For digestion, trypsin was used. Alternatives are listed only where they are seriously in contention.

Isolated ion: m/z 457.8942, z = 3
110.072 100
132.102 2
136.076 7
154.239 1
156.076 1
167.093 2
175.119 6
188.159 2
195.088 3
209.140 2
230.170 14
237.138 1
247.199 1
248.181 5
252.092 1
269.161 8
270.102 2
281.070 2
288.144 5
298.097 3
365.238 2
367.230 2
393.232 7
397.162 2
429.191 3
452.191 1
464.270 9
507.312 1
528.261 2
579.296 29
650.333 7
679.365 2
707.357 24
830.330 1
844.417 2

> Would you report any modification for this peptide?
Yes; a TMT 6/10/11-plex tag on the N-terminus and carbamidomethylation on C8.

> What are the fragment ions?
y1 132.10, y2 269.16, y3 429.19, y4 528.26, b1 393.23, b2 464.27, b3 579.30, b4 650.33, b5 707.36, b6 844.42, a1 365.24, a5 679.37, internal GH-CO 167.09, internal GH 195.09, internal C(cam)H-CO 270.10, internal C(cam)H 298.10, internal HVC(cam) 397.16, imm(H) 110.07, imm(Y) 136.08, whole tag 230.17

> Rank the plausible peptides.
(tmt)-YADAGHVC(cam)HL
Estimated confidence: 0.99

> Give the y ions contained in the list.
y1, y2, y3 and y4.